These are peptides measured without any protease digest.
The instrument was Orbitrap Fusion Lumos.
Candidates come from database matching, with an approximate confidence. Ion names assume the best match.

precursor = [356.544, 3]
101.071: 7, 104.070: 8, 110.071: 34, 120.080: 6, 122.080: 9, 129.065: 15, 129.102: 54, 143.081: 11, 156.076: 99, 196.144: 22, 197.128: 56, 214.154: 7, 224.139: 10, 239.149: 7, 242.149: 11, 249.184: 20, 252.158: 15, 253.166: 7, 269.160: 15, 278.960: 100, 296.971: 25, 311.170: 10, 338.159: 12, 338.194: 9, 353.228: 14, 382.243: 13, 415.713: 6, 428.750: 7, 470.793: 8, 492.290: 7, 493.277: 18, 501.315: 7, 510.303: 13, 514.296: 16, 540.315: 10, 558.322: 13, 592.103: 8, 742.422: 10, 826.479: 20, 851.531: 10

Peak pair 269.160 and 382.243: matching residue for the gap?
The gap amounts to 113.083; the matching residue is leucine or isoleucine (L/I) at residue mass 113.084.

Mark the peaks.
a1 at 101.071, imm H at 110.071, y1 at 156.076, a2 at 214.154, b2-H2O at 224.139, b2 at 242.149, y2 at 269.160, b3-H2O at 311.170, y3 at 382.243, y4-H2O at 492.290, y4-NH3 at 493.277, y4 at 510.303, b5-H2O at 540.315, b5 at 558.322, y7 at 826.479

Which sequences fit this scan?
QISTKQLLH (high, 99%)

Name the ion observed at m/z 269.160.
The ion y2 gives the peak at m/z 269.160; it corresponds to the last 2 residues (LH), charge 1+.

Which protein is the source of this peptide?
Protocadherin Fat 1 (FAT1, Q14517), residues 3705 to 3713.

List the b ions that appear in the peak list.
b2 and b5.

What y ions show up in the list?
y1, y2, y3, y4 and y7.